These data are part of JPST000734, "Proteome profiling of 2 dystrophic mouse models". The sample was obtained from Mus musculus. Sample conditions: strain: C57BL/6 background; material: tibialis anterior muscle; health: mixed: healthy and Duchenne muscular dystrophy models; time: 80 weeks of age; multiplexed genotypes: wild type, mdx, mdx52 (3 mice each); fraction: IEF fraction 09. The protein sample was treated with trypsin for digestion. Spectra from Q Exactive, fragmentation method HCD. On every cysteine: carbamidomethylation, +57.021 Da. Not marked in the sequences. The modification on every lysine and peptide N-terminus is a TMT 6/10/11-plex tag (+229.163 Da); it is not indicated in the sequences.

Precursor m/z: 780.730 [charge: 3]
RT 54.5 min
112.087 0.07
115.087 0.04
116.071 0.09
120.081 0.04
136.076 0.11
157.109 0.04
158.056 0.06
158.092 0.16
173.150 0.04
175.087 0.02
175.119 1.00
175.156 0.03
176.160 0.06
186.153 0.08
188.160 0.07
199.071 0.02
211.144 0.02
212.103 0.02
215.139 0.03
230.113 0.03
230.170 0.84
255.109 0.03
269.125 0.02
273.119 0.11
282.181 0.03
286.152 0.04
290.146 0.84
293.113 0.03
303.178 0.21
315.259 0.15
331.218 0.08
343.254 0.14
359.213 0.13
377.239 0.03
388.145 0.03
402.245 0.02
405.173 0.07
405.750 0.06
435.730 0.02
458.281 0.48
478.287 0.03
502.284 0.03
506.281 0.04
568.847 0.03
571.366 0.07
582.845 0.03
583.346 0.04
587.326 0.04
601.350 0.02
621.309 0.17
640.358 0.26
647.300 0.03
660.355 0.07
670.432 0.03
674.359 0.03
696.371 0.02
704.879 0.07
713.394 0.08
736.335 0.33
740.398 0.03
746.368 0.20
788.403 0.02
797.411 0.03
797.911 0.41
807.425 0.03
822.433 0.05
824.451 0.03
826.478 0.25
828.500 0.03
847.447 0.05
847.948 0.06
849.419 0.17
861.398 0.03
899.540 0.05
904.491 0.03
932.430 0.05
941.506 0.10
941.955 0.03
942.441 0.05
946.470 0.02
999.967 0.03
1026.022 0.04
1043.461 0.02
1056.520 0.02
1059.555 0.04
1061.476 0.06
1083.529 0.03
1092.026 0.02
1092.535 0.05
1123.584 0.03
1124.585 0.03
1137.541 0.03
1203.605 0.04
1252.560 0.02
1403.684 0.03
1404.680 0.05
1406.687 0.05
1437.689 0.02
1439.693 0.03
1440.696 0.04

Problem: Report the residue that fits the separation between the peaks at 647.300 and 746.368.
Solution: Observed difference: 99.068. Matching residue: valine (V). Residue mass: 99.068.

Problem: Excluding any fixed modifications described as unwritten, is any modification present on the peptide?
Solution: Yes. Modification list: oxidation on W3.

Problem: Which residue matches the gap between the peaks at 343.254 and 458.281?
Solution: Taking the difference yields 115.027, in agreement with aspartate (D), residue mass 115.027.

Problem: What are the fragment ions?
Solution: 175.119 y1, 230.170 intact tag, 290.146 y2, 458.281 b2, 797.911 b9²⁺, 640.358 b6²⁺, 746.368 y6, 158.092 y1-NH3, 315.259 a1, 343.254 b1, 273.119 y2-NH3, 112.087 Imm-R-NH3, 660.355 b3, 405.173 y3, 704.879 b7²⁺, 1061.476 y9, 847.948 b10²⁺ M+1, 847.447 b10²⁺, 822.433 internal DW[Oxidation]FK, 932.430 y8, 157.109 y1-H2O, 583.346 b5²⁺ M+1, 1026.022 b13²⁺, 120.081 Imm-F, 807.425 b4, 582.845 b5²⁺, 941.955 y13²⁺, 740.398 b8²⁺, 388.145 y3-NH3, 861.398 y7, 647.300 y5, 1083.529 b14²⁺, 1043.461 y9-H2O, 696.371 b7-NH3²⁺

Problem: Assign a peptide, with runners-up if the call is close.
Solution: IDW[Oxidation]FKDEADVLEDDR
Confidence in the match: fairly confident, 90%

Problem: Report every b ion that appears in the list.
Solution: b1, b2, b3, b4, b5, b6, b7, b8, b9, b10, b13 and b14.